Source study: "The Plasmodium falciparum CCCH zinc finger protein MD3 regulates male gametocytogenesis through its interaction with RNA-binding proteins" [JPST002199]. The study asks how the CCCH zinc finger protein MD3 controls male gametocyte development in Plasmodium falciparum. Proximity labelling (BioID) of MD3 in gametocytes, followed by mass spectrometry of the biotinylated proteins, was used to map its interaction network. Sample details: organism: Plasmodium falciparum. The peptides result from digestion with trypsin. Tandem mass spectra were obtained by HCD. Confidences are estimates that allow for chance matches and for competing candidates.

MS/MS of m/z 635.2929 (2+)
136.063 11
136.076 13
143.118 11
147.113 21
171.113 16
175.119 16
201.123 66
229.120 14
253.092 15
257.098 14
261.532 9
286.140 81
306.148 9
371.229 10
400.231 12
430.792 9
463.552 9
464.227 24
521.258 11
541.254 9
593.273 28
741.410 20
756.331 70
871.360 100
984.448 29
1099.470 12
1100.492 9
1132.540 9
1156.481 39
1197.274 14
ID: LGDIDYESVCR
Conf.: confident
Alternatives: none close
Mods: none
Chemical formula: C53H84N14O20S
Precursor mass error: +0.4 ppm
Intensity explained: 73%
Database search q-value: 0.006
Residues the ladder does not order: S8-C10
Fragment matches: [(136.076, "imm(Y)"), (143.118, "a2"), (171.113, "b2"), (175.119, "y1"), (201.123, "internal-DI-CO"), (229.120, "internal-DI"), (286.140, "b3"), (464.227, "y4"), (593.273, "y5"), (756.331, "y6"), (871.360, "y7"), (984.448, "y8"), (1099.470, "y9"), (1156.481, "y10")]